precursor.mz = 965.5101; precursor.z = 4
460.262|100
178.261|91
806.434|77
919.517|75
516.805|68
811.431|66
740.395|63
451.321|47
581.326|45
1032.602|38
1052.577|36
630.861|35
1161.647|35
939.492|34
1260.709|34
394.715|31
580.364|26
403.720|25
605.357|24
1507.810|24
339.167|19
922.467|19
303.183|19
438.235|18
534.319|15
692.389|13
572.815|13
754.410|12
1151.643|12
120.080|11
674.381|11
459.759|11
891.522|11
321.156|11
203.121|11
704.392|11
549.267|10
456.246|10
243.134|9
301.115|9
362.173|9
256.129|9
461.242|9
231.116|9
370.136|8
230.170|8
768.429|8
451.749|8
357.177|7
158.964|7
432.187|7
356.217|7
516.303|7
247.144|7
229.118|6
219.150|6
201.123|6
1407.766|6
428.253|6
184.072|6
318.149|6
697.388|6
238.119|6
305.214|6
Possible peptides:
- [TMTpro]-GTAASNLIEVFVDGQSVMVEPGTTVLQAC[Carbamidomethyl]EK[TMTpro]	99%
Formula: C155[13C]14H278N38[15N]4O55S2 | Backbone bonds with an ion: 16 of 30 | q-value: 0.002 | Source protein: NADH-ubiquinone oxidoreductase 75 kDa subunit, mitochondrial (Ndufs1, Q91VD9) | Residues: 25-55 | Protein's organism: Mus musculus | Neutral mass: 3858.011 Da | Specificity: one end was not made by the enzyme
Identified fragments:
460.262|100 unassigned
178.261|91 unassigned
806.434|77 b6+
919.517|75 b7+
516.805|68 unassigned
811.431|66 y4+
740.395|63 y3+
451.321|47 y1+
581.326|45 unassigned
1032.602|38 b8+
1052.577|36 y6+
630.861|35 unassigned
1161.647|35 b9+
939.492|34 y5+
1260.709|34 b10+
394.715|31 unassigned
580.364|26 y2+
403.720|25 unassigned
605.357|24 b4+
1507.810|24 y11+
339.167|19 unassigned
922.467|19 y5-NH3+
303.183|19 unassigned
438.235|18 unassigned
534.319|15 b3+
692.389|13 b5+
572.815|13 unassigned
754.410|12 y11++
1151.643|12 y7+
120.080|11 F immonium
674.381|11 b5-H2O+
459.759|11 unassigned
891.522|11 a7+
321.156|11 unassigned
203.121|11 internal-VM-CO
704.392|11 unassigned
549.267|10 unassigned
456.246|10 internal-PGTTV
243.134|9 internal-IE
301.115|9 internal-DGQ
362.173|9 internal-FVD
256.129|9 internal-PGT
461.242|9 y5-H2O++
231.116|9 internal-VM
370.136|8 unassigned
230.170|8 unassigned
768.429|8 unassigned
451.749|8 unassigned
357.177|7 internal-PGTT
158.964|7 unassigned
432.187|7 unassigned
356.217|7 internal-LIE
516.303|7 unassigned
247.144|7 internal-VF
229.118|6 internal-EV
219.150|6 internal-VF-CO
201.123|6 internal-TV
1407.766|6 unassigned
428.253|6 internal-SNLI
184.072|6 unassigned
318.149|6 internal-SVM
697.388|6 unassigned
238.119|6 internal-PGT-H2O
305.214|6 intact tag

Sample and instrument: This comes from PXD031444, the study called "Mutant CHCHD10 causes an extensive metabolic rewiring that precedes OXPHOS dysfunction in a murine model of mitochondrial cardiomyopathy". The sample derives from Mus musculus. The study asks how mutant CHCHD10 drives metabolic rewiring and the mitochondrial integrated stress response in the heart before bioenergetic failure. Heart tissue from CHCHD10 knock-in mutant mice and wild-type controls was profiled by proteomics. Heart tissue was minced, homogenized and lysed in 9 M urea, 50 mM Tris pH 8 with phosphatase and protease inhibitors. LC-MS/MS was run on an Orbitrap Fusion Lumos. The sample: material: heart. Enzyme: trypsin. Instrument: Orbitrap Fusion Lumos; fragmentation: HCD.